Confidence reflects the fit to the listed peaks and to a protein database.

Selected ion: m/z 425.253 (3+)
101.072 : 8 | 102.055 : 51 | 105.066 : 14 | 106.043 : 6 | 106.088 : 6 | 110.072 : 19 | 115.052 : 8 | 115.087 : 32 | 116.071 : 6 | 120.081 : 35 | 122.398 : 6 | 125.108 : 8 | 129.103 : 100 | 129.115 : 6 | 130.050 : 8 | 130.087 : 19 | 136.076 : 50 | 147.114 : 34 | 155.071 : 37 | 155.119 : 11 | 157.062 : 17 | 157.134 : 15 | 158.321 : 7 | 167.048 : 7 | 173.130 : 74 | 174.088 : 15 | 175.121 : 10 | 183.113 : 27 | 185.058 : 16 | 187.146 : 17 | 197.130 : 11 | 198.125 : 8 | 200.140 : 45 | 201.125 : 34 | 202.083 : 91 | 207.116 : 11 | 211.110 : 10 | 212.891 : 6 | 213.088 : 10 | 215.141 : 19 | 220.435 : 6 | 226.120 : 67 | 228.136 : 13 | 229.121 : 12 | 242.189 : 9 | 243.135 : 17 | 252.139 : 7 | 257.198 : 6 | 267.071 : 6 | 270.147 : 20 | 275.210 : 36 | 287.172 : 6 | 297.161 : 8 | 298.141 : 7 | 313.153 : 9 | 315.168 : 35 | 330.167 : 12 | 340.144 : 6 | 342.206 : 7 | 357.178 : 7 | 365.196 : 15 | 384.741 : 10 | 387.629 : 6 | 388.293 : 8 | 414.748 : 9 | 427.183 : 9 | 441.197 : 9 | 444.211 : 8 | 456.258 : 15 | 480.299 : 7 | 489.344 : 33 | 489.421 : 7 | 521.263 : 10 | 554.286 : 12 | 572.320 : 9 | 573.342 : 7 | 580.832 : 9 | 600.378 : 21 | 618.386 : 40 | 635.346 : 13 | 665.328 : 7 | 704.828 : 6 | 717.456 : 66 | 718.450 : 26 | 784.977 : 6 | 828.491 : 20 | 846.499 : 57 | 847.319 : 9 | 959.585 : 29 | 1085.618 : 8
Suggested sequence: LSNLEVETLKK
Posterior probability: 99%
Modifications: none; Molecular formula: C56H100N14O19; Monoisotopic mass: 1272.7289 Da; Backbone bonds with an ion: 10 of 10; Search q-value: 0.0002; Source protein: MICOS complex subunit MIC19 (MIC19, P43594); Measured neutral mass: 1272.737 Da; Order not shown by the fragments: none
What each peak is:
ion	m/z
immonium E	102.055
y1-18	129.103
y1-17	130.087
y1	147.114
a2	173.130
b2-18	183.113
b2	201.125
y2-18	257.198
y2	275.210
a3	287.172
b3-18	297.161
b3-17	298.141
b3	315.168
internal VET	330.167
internal LEV	342.206
internal NLE	357.178
y3	388.293
y7-18^2+	414.748
internal SNLE	444.211
y8^2+	480.299
y4	489.344
y10-17^2+	572.320
y10^2+	580.832
y5-18	600.378
y5	618.386
y6	717.456
y7-18	828.491
y7	846.499
y8	959.585

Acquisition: The analysed material came from Saccharomyces cerevisiae. Experimental condition: material: mitochondria; genotype: fmp40 deletion; method: Orbitrap Exploris 480, DDA positive mode. Protease used: trypsin. For these spectra the fragmentation method was HCD.